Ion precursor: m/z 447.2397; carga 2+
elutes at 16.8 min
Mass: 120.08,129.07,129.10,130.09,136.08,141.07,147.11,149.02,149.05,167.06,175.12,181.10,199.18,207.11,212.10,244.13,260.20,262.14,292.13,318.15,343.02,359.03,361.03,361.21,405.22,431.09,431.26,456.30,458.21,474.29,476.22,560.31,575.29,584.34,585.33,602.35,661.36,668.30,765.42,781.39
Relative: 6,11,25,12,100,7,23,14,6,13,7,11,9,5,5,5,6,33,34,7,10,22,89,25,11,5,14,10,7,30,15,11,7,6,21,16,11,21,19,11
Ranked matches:
  GAYQIVDK | very high
Elemental formula: C40H64N10O13 | Calculated mass: 892.4654 Da | Intensity explained: 53% | Backbone bonds with an ion: 6 of 7 | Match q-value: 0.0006 | Observed mass: 892.465 Da | Residues the ladder does not order: G1-A2
Peak identities:
ion	m/z
imm(Y)	136.08
b3	292.13
y2	262.14
y4	474.29
y1-H2O	129.10
y3	361.21
y1	147.11
y5-NH3	585.33
y6	765.42
y5	602.35
y1-NH3	130.09
int(YQI)	405.22
b2	129.07
y5-H2O	584.34
y2-H2O	244.13

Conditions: The biological material was derived from Candidatus Kuenenia stuttgartensis. Experimental condition: run type: fraction series; strain: CSTR1; material: cell extract; extract: size exclusion fraction F3 (0.5 mL); fraction: F3. Enzyme: trypsin. Instrument: Orbitrap Fusion, HCD.